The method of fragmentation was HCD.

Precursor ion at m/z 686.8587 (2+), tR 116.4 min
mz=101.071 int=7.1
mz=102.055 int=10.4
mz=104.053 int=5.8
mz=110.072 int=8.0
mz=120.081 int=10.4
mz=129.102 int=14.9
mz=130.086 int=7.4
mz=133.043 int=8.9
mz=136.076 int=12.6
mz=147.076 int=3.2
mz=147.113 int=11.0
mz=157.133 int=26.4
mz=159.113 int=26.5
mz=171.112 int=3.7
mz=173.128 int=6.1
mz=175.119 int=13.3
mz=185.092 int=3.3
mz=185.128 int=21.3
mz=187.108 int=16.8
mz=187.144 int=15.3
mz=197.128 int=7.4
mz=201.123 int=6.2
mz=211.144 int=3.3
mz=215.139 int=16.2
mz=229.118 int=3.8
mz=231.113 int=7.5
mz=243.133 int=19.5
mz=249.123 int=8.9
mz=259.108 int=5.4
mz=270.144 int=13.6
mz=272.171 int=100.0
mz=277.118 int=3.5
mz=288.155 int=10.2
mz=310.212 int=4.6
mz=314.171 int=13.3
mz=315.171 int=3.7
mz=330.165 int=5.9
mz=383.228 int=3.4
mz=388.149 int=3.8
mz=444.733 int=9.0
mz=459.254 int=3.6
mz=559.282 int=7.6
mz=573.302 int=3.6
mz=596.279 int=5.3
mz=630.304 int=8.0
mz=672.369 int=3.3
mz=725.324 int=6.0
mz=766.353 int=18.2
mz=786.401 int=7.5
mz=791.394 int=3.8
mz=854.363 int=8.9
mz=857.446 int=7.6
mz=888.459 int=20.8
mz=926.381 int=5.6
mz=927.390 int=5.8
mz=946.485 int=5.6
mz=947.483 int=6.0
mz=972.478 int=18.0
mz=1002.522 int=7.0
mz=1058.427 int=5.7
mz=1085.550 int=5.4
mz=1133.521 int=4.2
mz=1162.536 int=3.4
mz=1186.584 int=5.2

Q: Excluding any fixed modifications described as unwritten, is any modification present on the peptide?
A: No modifications to list.

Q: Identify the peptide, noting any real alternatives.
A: SVTIDANLATDPR, probability 0.99

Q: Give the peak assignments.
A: 159.113: a2 | 175.119: y1 | 187.108: b2 | 270.144: b3-H2O | 272.171: y2 | 288.155: b3 | 330.165: internal TID | 383.228: b4-H2O | 559.282: y5 | 672.369: y6 | 786.401: y7 | 857.446: y8 | 972.478: y9 | 1085.550: y10

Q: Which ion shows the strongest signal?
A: The peak at m/z 272.171 is assigned to y2, which represents the last 2 residues (PR), charge 1+.

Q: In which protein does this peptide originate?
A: Heparanase (HPSE, Q9Y251), residues 58 to 70.

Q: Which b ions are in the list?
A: b2 and b3.

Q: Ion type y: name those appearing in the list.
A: y1, y2, y5, y6, y7, y8, y9 and y10.